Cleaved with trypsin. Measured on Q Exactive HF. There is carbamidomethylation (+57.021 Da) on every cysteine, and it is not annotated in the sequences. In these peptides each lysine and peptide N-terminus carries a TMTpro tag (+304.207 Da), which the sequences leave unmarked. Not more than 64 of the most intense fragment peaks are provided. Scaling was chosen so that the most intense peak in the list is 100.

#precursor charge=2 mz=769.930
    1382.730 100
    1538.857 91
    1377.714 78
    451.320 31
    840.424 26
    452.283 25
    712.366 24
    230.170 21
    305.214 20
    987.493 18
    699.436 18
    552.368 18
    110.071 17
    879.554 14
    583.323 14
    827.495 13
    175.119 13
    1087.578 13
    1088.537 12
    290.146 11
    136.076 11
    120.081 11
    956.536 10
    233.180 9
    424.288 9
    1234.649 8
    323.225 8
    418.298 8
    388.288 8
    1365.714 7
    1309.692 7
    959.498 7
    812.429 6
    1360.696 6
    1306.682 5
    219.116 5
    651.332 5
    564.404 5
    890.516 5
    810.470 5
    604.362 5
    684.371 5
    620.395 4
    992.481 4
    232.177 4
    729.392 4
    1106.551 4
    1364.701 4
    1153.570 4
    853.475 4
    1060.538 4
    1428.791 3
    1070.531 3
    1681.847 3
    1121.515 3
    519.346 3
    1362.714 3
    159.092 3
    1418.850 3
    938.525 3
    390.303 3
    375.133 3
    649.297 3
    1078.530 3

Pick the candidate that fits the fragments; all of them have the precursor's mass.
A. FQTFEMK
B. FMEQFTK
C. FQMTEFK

(B)

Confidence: 99%
Interpreted peaks: imm(F) = 120.081, cleaved tag = 305.214, a1 = 424.288, y1 = 451.320, b1 = 452.283, y2 = 552.368, b2 = 583.323, a3 = 684.371, y3 = 699.436, b3 = 712.366, y4-NH3 = 810.470, a4 = 812.429, y4 = 827.495, b4 = 840.424, y5-H2O = 938.525, y5 = 956.536, a5 = 959.498, b5 = 987.493, b6-H2O = 1070.531, y6 = 1087.578, b6 = 1088.537, precursor = 1538.857